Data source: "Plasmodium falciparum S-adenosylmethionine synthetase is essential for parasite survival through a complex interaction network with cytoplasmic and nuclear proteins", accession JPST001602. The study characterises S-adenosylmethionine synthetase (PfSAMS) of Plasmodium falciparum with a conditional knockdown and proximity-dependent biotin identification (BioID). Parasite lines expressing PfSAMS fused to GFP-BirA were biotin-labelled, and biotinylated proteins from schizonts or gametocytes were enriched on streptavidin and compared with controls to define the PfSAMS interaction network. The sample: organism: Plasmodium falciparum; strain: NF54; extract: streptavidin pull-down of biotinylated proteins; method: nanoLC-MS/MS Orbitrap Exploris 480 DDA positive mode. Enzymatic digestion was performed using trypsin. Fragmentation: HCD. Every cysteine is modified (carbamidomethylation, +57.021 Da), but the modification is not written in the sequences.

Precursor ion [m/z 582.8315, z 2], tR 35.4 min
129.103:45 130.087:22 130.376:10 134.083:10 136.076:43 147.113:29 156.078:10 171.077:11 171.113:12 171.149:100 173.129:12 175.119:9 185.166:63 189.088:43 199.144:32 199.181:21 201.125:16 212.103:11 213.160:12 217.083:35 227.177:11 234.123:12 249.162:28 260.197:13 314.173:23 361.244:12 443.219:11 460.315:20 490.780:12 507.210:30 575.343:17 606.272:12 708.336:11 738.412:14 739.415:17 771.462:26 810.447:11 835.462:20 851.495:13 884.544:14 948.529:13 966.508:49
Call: VVDIYDVLTK
ID confidence: 0.98
Modified residues: none
Chemical formula: C54H89N11O17
Calculated monoisotopic mass: 1163.6438 Da
Precursor mass error: +4.0 ppm
Bonds covered: 7 of 9
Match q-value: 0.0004
Observed mass: 1163.648 Da
Fragment annotation: a2 (171.15); y8 (966.51); y1-H2O (129.10); imm(Y) (136.08); b2 (199.14); DIYD internal (507.21); y1 (147.11); b3 (314.17); y1-NH3 (130.09); y4 (460.32); y5 (575.34); y6 (738.41); y7 (851.50); y3 (361.24)